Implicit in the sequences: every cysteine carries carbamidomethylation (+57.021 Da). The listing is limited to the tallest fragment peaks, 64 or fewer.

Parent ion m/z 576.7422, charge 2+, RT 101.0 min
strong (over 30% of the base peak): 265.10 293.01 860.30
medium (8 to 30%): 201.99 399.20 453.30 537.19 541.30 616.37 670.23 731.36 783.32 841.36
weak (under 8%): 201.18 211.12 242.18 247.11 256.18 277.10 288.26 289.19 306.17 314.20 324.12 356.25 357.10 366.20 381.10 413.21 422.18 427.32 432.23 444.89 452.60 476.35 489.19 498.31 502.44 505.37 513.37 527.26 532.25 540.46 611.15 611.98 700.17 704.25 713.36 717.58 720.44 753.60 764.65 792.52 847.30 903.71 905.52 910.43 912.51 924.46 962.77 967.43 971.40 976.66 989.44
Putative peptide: YEEDYFMR 0.99
Molecular formula: C52H69N11O17S; Monoisotopic mass: 1151.4594 Da; Mass error: +9.1 ppm; Share of listed intensity explained: 54%; Bonds covered: 6 of 7; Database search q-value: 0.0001; Measured neutral mass: 1151.470 Da; Residues whose order the peaks leave open: M7-R8
Ion assignments:
m/z 265.10: a2
m/z 288.26: y2-18
m/z 289.19: y2-17
m/z 293.01: b2
m/z 306.17: y2
m/z 366.20: y5^2
m/z 422.18: b3
m/z 453.30: y3
m/z 537.19: b4
m/z 616.37: y4
m/z 700.17: b5
m/z 713.36: y5-18
m/z 731.36: y5
m/z 847.30: b6
m/z 860.30: y6
m/z 971.40: y7-18
m/z 989.44: y7

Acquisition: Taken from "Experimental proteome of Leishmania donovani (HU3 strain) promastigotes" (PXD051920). Material from Leishmania donovani was analysed. Conditions of this sample: strain: HU3; material: promastigote cells; time: mid-logarithmic growth phase; medium: RPMI with 10% fetal bovine serum and hemin. The protease used was trypsin. The mass spectrometer used for acquisition was LTQ Orbitrap Velos. Fragment tolerance: 0.5 m/z.